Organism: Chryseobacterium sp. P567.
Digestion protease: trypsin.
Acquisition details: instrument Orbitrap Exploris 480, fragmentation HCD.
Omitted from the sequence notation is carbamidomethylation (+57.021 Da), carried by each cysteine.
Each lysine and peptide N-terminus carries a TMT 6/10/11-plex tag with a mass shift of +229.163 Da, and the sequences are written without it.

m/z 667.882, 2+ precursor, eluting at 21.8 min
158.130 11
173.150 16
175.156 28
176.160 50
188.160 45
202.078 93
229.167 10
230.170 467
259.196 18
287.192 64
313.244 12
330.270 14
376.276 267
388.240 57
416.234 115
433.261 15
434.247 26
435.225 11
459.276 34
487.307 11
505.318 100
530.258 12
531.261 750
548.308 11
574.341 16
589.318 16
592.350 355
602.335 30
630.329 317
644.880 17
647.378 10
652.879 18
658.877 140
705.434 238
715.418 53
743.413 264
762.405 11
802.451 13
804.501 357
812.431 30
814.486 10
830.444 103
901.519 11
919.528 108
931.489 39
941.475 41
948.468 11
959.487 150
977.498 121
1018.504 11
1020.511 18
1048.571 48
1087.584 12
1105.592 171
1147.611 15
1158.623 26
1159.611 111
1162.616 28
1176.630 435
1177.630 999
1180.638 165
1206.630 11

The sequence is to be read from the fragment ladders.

Precursor m/z 667.882, charge 2+, neutral mass 1333.749 Da.

y series from the C-terminal end, starting value H2O + H+ (19.018):
y1 376.276: +357.258 = K(+229.16)
y2 505.318: +129.042 = E
y3 592.350: +87.032 = S
y4 705.434: +113.084 = L/I
y5 804.501: +99.067 = V
y6 919.528: +115.027 = D
y7 1048.571: +129.043 = E
Remainder from the last y ion to MH+: 286.19 = G with the terminal +229.16

From a start of one proton (1.007), the b ions read from the N-terminal end:
b1 287.192: +286.185 = G with the terminal +229.16
b2 416.234: +129.042 = E
b3 531.261: +115.027 = D
b4 630.329: +99.068 = V
b5 743.413: +113.084 = L/I
b6 830.444: +87.031 = S
b7 959.487: +129.043 = E
Last b -> MH+ - H2O (whole peptide): 357.26 = K(+229.16)

The peptide GEDVISEK is the match, with a theoretical mass of 1333.749 Da. Caveat: nothing in these steps tells L from I.

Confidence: 0.99
Peak labels: 531.261 b(3), 230.170 cleaved tag, 804.501 y(5), 592.350 y(3), 630.329 b(4), 376.276 y(1), 743.413 b(5), 705.434 y(4), 959.487 b(7), 658.877 prec-H2O^2+, 416.234 b(2), 919.528 y(6), 830.444 b(6), 505.318 y(2), 287.192 b(1), 388.240 a(2), 715.418 a(5), 1048.571 y(7), 941.475 b(7)-H2O, 931.489 a(7), 602.335 a(4), 812.431 b(6)-H2O, 259.196 a(1), 574.341 y(3)-H2O, 802.451 a(6), 901.519 y(6)-H2O, 487.307 y(2)-H2O